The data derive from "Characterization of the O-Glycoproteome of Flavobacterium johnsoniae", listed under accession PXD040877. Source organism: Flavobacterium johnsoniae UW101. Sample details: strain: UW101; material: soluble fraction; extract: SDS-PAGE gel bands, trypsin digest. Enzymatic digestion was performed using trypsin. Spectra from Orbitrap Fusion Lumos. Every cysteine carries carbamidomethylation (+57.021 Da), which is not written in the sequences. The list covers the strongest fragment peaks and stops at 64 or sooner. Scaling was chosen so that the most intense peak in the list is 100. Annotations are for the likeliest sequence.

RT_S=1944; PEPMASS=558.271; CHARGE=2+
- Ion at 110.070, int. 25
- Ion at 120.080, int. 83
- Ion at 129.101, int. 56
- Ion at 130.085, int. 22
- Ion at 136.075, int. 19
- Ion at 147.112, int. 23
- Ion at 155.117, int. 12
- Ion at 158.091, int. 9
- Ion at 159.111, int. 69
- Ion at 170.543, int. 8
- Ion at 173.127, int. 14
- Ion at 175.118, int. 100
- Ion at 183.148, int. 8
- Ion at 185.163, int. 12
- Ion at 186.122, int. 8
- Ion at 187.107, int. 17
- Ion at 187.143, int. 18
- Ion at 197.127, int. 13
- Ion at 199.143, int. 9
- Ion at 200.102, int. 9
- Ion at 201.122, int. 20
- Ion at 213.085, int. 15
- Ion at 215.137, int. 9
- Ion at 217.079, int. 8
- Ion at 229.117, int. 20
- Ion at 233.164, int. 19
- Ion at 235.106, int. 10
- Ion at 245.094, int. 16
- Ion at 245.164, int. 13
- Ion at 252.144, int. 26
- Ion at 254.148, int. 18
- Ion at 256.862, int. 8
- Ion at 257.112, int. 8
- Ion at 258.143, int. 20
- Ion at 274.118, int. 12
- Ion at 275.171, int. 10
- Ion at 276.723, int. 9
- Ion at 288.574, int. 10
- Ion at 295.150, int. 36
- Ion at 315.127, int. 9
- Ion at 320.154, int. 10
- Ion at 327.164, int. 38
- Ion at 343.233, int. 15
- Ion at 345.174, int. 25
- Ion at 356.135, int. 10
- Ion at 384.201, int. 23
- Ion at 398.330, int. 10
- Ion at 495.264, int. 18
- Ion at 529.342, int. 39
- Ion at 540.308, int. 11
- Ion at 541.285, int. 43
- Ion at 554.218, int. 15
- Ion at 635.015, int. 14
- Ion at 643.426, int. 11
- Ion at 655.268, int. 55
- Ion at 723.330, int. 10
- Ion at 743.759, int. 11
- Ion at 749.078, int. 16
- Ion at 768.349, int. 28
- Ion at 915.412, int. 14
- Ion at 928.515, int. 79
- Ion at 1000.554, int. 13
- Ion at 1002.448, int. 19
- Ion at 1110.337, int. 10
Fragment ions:
175.12  y1 +R
554.22  y4 +TM[Dioxidation]D
655.27  y5 +T
768.35  y6 +L
915.41  y7 +F
1002.45  y8 +S
201.12  b2 +LS
158.09  y1-NH3
173.13  a2
120.08  immonium F
What it could be: {"LSFLTTM[Dioxidation]DR": "85%"}
Chemical formula: C47H78N12O17S; Theoretical neutral mass: 1114.5329 Da; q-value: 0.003; Protein's organism: Flavobacterium johnsoniae; Observed mass: 1114.527 Da; Order not shown by the fragments: T6-D8